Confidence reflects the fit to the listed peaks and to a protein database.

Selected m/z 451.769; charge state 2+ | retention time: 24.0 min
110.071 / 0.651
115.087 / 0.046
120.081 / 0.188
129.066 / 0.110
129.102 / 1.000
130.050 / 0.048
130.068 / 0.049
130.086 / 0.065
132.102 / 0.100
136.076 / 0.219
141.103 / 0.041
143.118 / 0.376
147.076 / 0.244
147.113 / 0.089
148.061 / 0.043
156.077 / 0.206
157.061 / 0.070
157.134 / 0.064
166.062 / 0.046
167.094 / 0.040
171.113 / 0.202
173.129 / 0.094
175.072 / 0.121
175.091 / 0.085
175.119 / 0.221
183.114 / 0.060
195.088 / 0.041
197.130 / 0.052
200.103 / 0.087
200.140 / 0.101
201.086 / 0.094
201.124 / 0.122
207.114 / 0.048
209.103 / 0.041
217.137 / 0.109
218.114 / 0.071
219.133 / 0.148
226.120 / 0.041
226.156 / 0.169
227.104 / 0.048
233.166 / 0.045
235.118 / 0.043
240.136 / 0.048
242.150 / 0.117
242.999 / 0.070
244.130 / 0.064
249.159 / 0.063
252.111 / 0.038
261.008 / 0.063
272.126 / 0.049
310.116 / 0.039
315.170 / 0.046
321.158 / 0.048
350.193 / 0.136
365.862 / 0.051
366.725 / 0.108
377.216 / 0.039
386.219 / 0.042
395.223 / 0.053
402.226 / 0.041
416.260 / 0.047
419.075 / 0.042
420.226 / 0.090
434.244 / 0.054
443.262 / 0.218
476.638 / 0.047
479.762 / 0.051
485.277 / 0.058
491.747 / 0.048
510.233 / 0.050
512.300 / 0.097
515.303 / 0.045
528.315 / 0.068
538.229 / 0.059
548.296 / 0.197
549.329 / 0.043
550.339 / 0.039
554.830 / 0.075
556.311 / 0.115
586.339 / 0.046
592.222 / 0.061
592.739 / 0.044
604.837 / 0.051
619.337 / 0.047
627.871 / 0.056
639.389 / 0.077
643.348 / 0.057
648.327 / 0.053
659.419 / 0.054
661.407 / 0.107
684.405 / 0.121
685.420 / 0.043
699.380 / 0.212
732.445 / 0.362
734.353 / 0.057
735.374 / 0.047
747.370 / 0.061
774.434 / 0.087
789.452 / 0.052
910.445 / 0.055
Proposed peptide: KDAGLAKSI
P(correct): 0.90
PTMs: none
Chemical formula: C39H71N11O13
Calculated mass: 901.5233 Da
Explained intensity: 14%
Bond coverage: 7 of 8
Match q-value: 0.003
Explained peaks: y1 (132.102); y2-H2O (201.124); y2 (219.133); b2-H2O (226.120); b2-NH3 (227.104); b2 (244.130); b3 (315.170); b8-H2O 2+ (377.216); b8 2+ (386.219); parent-NH3 2+ (443.262); b5 (485.277); a6 (528.315); b6 (556.311); y7 (659.419); b7 (684.405); y8 (774.434)

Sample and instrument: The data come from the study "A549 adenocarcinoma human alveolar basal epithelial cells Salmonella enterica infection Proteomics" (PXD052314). The study covers Escherichia coli and Homo sapiens. Recorded for this sample: strain: A549; material: cells. Proteolytic digestion was not part of the sample preparation. The instrument was Orbitrap Exploris 480, and the fragmentation method was HCD.